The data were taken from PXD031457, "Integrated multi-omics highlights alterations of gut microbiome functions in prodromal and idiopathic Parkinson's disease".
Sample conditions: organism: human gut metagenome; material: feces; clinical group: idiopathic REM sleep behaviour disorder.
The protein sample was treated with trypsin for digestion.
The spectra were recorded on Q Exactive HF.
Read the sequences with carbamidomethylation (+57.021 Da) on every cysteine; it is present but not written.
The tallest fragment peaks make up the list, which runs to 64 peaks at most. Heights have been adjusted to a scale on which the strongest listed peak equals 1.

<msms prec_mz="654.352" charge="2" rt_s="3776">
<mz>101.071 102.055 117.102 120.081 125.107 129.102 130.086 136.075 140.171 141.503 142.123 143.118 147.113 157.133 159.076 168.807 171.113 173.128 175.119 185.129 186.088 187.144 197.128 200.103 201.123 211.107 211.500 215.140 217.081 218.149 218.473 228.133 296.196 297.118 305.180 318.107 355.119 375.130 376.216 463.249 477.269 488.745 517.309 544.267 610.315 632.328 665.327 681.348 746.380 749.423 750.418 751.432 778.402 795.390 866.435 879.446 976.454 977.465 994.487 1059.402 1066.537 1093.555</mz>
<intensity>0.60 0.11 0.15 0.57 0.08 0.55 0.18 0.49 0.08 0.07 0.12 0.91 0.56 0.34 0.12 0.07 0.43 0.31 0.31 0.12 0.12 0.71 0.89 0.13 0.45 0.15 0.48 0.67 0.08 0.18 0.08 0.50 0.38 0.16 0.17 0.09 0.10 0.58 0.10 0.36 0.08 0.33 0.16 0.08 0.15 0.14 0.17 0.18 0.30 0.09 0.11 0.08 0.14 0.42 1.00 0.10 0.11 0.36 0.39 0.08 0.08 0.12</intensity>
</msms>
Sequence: LTVQANAFSASAK (high, 99%)
PTMs: none; Calculated mass: 1306.6881 Da; Matched intensity: 59%; Measured neutral mass: 1306.689 Da
Ions assigned: 101.071: immonium Q | 120.081: immonium F | 129.102: y1-18 | 130.086: y1-17 | 147.113: y1 | 159.076: int(SA) | 186.088: int(AN) | 187.144: a2 | 197.128: b2-18 | 200.103: int(QA) | 201.123: y2-17 | 215.140: b2 | 218.149: y2 | 228.133: int(VQ) | 296.196: b3-18 | 305.180: y3 | 376.216: y4 | 463.249: y5 | 488.745: y10-18(2+) | 610.315: y6 | 681.348: y7 | 795.390: y8 | 866.435: y9 | 977.465: y10-17 | 994.487: y10 | 1093.555: y11